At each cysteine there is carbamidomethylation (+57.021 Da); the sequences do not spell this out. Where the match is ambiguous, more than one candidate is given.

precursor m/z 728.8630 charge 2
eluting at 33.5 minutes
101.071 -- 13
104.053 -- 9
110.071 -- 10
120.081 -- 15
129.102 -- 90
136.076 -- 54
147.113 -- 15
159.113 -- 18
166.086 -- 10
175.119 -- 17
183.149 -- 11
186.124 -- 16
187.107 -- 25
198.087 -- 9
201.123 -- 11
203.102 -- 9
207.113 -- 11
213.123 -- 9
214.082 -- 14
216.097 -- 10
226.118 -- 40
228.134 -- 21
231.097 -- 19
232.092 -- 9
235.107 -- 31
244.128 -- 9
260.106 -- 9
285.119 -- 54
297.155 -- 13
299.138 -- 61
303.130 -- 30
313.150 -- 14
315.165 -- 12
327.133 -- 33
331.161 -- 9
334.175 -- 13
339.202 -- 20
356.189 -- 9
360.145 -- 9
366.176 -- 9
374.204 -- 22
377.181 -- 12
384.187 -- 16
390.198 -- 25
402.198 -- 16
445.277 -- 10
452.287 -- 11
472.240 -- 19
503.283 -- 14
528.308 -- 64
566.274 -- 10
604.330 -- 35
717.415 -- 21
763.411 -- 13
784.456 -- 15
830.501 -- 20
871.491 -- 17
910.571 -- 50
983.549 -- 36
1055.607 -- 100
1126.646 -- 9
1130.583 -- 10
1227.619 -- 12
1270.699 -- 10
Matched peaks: y1 147.113, y4 445.277, y7 784.456, y8 871.491, y10 1130.583, b2 327.133, y1-18 129.102, y2-17 244.128, y3-17 315.165, a2 299.138, imm(Q) 101.071, imm(M) 104.053, imm(Y) 136.076
Shortlist: {"YYMQSPEILANK": "fairly high"}
Monoisotopic mass: 1455.7068 Da
Cleavages seen: 5 of 11
Order taken from the database: M3-Q4, P6-I8, L9-N11
Apparently also in the isolation window: VSGSAPQLITIGADK, charge 2, m/z 728.91; its peaks: b2 187.107, b4 331.161, y4 390.198, b5 402.198, y5 503.283, y6 604.330, y7 717.415, y8 830.501, y10 1055.607, y11 1126.646, y13 1270.699

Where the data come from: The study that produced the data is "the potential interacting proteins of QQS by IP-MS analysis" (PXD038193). The sample under study is from Arabidopsis thaliana. Conditions of this sample: material: anthers; time: flower stage 12-15; genotype: QQS overexpression (35S:QQS-Flag); extract: anti-FLAG immunoprecipitation. Digestion enzyme: trypsin. Spectra from LTQ, fragmentation method HCD.